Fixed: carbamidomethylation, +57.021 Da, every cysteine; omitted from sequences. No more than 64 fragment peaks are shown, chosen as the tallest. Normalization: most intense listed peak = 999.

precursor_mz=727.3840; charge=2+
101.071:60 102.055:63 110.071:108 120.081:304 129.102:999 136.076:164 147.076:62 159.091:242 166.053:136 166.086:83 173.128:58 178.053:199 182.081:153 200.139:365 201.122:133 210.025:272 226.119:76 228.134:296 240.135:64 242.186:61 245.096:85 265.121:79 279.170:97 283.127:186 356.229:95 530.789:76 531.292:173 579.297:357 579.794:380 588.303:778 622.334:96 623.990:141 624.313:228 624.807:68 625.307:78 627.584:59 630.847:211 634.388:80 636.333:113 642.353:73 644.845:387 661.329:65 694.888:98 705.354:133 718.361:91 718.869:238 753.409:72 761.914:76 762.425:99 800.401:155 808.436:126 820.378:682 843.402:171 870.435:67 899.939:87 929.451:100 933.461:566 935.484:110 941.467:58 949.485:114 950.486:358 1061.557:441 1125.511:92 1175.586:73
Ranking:
  SSTTRATDLKNLF | 99%
Modified residues: none; Calculated mass: 1452.7573 Da; Mass error: -2.6 ppm
What each peak is: imm. F 120.081; a2+ 147.076; y1+ 166.086; internal NL-CO 200.139; internal NL 228.134; internal LK 242.186; y2+ 279.170; internal LKN 356.229; y9-NH3++ 530.789; b11-H2O++ 579.297; b11-NH3++ 579.794; b11++ 588.303; y5+ 634.388; b12-NH3++ 636.333; b12++ 644.845; b7+ 705.354; p-NH3++ 718.869; b8+ 820.378; b9+ 933.461; b10+ 1061.557

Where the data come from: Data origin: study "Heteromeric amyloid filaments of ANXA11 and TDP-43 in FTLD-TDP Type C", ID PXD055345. organism=Homo sapiens. Experimental condition: material: prefrontal cortex, sarkosyl-insoluble filament extract; clinical group: FTLD-TDP type C; extract: sarkosyl-insoluble, chymotrypsin digest; fraction: 4. Protease: chymotrypsin. Fragmentation was carried out by HCD, with Q Exactive Plus as the instrument.